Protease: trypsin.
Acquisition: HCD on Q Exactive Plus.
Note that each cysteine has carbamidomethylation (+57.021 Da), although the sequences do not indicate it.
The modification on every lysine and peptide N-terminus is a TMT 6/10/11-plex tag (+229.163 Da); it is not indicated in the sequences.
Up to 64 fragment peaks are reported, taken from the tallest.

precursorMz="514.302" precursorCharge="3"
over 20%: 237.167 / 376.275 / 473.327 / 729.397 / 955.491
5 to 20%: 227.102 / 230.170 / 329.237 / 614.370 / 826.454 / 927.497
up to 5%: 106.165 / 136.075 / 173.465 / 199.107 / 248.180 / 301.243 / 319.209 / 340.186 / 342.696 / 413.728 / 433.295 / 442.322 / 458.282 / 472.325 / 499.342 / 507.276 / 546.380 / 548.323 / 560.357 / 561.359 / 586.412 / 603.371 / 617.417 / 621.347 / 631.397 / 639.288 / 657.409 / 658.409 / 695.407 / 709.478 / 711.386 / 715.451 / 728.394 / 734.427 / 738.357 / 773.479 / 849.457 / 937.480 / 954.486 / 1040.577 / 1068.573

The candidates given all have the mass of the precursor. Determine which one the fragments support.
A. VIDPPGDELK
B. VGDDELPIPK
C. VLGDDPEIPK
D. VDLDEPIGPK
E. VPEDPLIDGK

C, that is, VLGDDPEIPK. The number of matched b and y ions is 3 for A, 7 for B, 13 for C, 5 for D and 4 for E.

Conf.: 99%
Ions assigned: 199.107 = internal PE-CO, 227.102 = internal PE, 230.170 = cleaved tag, 237.167 = y2²⁺, 301.243 = a1, 329.237 = b1, 340.186 = internal PEI, 376.275 = y1, 442.322 = b2, 473.327 = y2, 499.342 = b3, 586.412 = y3, 614.370 = b4, 711.386 = b5-H2O, 715.451 = y4, 729.397 = b5, 826.454 = b6, 927.497 = a7, 937.480 = b7-H2O, 955.491 = b7, 1040.577 = a8, 1068.573 = b8